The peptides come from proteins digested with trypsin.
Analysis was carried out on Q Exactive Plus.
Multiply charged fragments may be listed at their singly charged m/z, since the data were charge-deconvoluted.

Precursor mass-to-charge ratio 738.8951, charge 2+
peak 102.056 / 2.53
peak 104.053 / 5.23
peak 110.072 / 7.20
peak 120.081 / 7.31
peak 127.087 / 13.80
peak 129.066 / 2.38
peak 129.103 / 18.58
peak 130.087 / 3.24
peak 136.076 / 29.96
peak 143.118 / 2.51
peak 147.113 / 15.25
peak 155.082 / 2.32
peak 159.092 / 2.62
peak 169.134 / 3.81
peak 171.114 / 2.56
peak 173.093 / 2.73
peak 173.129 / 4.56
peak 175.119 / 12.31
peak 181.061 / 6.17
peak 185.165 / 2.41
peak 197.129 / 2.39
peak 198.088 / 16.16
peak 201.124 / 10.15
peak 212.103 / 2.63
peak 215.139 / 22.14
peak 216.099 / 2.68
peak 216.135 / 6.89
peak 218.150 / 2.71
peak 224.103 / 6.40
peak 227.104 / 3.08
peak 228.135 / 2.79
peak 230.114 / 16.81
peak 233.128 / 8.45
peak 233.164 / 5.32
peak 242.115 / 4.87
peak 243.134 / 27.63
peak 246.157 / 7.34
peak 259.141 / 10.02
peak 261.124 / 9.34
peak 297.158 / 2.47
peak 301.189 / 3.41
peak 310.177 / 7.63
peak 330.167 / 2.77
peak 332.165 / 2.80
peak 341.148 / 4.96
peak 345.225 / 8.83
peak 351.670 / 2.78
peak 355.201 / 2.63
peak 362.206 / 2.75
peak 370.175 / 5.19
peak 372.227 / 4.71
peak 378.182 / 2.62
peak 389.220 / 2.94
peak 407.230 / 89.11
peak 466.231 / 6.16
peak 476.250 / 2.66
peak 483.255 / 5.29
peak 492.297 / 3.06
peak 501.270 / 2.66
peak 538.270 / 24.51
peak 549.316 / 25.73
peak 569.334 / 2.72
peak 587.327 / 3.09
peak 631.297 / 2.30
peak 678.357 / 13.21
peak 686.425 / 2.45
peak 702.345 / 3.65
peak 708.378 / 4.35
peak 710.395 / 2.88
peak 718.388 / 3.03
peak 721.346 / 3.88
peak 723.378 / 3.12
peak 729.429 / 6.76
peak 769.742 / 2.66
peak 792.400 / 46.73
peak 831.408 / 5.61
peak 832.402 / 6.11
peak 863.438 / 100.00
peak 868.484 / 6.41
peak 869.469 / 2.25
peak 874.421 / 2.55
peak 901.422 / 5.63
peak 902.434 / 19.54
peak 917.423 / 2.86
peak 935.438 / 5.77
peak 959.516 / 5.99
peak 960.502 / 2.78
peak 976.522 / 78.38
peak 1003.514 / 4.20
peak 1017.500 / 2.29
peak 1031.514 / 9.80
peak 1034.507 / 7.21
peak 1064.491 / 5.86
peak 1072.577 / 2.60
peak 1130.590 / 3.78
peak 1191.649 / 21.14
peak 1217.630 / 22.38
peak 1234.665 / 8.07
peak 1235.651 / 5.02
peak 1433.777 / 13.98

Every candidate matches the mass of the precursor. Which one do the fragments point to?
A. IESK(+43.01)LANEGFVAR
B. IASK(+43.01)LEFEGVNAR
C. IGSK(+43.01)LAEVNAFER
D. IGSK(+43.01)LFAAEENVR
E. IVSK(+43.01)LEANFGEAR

A
Match counts for b and y ions: 13 for A, 4 for B, 3 for C, 3 for D and 2 for E.

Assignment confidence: 90%
Fragment matches: imm. E at 102.06; imm. F at 120.08; int(VA-CO) at 143.12; int(VA) at 171.11; y1 at 175.12; a2 at 215.14; b2 at 243.13; y2 at 246.16; int(SK(+43.01)) at 259.14; b3 at 330.17; y3 at 345.23; int(SK(+43.01)L) at 372.23; b4-H2O at 483.26; y4 at 492.30; b4 at 501.27; y5 at 549.32; y6 at 678.36; y7 at 792.40; y8 at 863.44; y9 at 976.52; y10-NH3 at 1130.59; y11-NH3 at 1217.63; y11 at 1234.67